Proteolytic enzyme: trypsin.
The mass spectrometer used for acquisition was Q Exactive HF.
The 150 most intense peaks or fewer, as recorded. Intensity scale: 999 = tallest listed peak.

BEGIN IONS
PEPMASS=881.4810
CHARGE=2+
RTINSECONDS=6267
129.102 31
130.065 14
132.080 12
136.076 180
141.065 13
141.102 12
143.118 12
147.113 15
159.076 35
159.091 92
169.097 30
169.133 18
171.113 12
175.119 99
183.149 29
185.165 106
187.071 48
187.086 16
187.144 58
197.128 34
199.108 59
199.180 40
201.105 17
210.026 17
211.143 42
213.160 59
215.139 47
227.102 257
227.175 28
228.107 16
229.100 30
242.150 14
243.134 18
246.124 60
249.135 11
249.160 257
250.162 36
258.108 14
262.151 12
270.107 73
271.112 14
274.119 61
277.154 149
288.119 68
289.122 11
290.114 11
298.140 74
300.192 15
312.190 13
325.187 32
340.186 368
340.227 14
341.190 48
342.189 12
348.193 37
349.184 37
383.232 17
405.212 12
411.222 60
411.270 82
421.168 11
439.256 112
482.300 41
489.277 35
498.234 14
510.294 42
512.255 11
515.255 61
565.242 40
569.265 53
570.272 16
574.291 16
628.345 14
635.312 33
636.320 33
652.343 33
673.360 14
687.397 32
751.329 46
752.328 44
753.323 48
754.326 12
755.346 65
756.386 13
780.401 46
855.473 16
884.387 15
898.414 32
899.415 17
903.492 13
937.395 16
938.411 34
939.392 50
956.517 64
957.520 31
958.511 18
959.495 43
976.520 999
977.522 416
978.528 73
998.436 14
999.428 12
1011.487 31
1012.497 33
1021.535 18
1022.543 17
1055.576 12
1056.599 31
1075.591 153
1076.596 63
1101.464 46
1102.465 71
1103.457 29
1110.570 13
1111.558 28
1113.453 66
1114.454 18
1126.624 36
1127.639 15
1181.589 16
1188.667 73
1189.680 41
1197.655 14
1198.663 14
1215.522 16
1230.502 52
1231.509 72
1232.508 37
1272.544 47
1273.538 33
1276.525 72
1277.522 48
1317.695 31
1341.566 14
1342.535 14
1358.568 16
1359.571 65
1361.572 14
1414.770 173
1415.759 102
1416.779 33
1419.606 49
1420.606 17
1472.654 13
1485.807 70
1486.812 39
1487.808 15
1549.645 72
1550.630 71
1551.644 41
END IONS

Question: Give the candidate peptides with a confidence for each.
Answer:
1. YIAPELVPVQYGGLSR [99%]

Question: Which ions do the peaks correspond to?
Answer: y9 = 976.520 | y9 13C = 977.522 | int. PEL = 340.186 | a2 = 249.160 | immonium Y = 136.076 | y13 = 1414.770 | y10 = 1075.591 | b2 = 277.154 | int. PELV = 439.256 | y1 = 175.119 | int. APE = 298.140 | y9 13C2 = 978.528 | y11 = 1188.667 | y14 = 1485.807 | y10 13C = 1076.596 | int. IAPE = 411.222 | int. PEL 13C = 341.190 | y7 = 780.401 | y9-NH3 = 959.495 | y11 13C = 1189.680 | y14 13C = 1486.812 | b3 = 348.193 | a2 13C = 250.162 | y5 = 489.277 | y6 = 652.343 | y6-NH3 = 635.312 | int. PVQ = 325.187 | y9-H2O = 958.511 | b5 = 574.291 | y14 13C2 = 1487.808 | y2 = 262.151

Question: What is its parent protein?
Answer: CRAL-TRIO domain-containing protein (LOC100794623, I1LNP0), residues 476 to 491 (shared; other genes: 1).